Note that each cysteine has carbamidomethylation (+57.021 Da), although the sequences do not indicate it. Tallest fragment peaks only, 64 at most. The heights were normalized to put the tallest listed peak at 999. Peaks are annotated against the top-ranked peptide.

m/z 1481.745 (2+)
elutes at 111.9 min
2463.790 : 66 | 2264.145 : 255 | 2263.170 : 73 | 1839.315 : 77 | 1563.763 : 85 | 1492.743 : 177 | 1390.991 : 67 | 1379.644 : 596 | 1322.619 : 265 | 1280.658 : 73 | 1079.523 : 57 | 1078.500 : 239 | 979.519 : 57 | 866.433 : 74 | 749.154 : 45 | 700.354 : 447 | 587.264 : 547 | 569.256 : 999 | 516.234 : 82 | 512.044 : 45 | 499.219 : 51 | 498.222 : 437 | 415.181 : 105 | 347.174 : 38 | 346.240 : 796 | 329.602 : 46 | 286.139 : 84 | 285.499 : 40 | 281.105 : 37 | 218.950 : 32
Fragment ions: 866.433 y7, 1078.500 y9 +PD, 1322.619 y11 +PF, 1379.644 y12 +G, 1492.743 y13 +L, 1563.763 y14 +A, 2263.170 y21, 286.139 b3 +(ac)-ATA, 415.181 b4 +E, 516.234 b5 +T, 587.264 b6 +A, 700.354 b7 +L, 498.222 b5-18, 569.256 b6-18, 979.519 b10-18, 1280.658 b13-18
First choice: (ac)-ATAETALPSISTLTALGPFPDTQDDFLK [0.90]
Mods: acetylation on the N-terminus
Chemical formula: C133H208N30O46
Matched intensity: 72%
Cleavages seen: 11 of 27
From protein: Krueppel-like factor 1 (KLF1, Q13351)
Location: 2-29
Precursor neutral mass: 2961.475 Da
Order not fixed by the main ion series: A1-A3, P8-T14, P18-F19, P20-D21, T22-K28

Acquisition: The sample derives from Homo sapiens. Sample conditions: method: label-free. Digested with trypsin. Spectra were acquired by HCD fragmentation.